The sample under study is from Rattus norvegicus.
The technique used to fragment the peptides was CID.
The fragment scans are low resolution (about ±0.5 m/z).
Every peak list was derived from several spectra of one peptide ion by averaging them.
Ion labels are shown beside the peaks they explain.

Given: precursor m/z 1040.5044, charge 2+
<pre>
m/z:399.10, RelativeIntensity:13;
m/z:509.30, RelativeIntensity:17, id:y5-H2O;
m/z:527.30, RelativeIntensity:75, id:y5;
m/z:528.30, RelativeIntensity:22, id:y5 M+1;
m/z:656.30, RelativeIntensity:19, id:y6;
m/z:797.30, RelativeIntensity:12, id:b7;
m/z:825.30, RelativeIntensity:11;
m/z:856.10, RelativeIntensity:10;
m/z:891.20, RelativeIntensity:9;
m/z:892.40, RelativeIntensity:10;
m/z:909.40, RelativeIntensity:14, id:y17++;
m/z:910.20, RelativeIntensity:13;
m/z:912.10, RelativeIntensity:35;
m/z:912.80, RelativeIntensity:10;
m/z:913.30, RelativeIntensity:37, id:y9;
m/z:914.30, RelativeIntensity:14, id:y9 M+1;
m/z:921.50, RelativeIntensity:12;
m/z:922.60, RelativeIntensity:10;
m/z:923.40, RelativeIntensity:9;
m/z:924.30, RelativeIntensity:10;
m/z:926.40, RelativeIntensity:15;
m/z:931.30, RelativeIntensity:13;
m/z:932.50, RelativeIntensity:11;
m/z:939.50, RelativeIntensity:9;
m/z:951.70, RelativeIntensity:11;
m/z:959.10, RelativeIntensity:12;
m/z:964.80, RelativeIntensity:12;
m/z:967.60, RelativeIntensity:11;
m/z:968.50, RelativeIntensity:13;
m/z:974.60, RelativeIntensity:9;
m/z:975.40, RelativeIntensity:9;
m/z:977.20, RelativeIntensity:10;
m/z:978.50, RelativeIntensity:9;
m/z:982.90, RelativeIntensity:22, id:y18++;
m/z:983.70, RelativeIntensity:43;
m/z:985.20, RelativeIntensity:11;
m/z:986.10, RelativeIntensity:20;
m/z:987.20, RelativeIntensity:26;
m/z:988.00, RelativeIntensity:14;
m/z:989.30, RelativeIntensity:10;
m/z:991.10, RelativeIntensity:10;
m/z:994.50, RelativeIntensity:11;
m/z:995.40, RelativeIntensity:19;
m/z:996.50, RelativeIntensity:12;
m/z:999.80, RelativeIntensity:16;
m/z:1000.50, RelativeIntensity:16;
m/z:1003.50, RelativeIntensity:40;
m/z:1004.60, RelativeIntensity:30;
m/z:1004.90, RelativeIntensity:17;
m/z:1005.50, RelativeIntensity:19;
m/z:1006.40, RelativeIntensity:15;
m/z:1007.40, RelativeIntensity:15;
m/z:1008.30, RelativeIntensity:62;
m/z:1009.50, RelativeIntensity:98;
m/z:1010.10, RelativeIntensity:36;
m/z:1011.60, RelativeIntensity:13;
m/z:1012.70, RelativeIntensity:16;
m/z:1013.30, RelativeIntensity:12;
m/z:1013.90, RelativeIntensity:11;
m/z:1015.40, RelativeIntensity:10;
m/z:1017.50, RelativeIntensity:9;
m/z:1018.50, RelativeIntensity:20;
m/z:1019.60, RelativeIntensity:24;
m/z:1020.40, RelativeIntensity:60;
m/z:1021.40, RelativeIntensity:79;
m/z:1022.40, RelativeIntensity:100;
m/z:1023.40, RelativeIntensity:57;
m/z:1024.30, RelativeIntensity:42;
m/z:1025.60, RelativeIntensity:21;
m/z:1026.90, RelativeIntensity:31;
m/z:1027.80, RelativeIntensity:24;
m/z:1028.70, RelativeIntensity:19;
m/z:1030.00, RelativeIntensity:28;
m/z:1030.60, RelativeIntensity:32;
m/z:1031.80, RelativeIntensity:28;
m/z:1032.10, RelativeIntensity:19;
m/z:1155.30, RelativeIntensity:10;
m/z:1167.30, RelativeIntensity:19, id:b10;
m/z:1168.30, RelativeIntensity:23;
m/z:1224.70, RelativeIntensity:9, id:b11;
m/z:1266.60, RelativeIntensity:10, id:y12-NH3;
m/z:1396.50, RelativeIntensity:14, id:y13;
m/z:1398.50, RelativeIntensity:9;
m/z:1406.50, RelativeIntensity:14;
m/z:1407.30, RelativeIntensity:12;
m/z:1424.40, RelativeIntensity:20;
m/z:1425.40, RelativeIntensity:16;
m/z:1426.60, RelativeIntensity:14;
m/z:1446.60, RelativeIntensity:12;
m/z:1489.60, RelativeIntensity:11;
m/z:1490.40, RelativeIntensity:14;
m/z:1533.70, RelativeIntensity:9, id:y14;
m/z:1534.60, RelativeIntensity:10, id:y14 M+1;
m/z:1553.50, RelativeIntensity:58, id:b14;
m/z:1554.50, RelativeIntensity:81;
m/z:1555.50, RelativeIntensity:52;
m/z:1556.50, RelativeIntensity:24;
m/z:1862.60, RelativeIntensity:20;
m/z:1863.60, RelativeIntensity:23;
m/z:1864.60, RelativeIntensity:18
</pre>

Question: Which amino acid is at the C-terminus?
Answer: Lysine [K].

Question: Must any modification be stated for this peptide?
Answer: Yep: oxidation on M2.

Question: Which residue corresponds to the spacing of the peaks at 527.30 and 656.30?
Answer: Peak-to-peak difference 129.00; matches glutamate (E), residue mass 129.04.

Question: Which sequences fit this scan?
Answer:
- DM(ox)VGQHLQEIGSIEPPDAK - high

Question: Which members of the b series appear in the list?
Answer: b7, b10, b11 and b14.

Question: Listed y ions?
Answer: y5, y6, y9, y13, y14, y17 and y18.

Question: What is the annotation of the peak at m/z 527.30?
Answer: m/z 527.30: y5, the last 5 residues (PPDAK), charge 1+.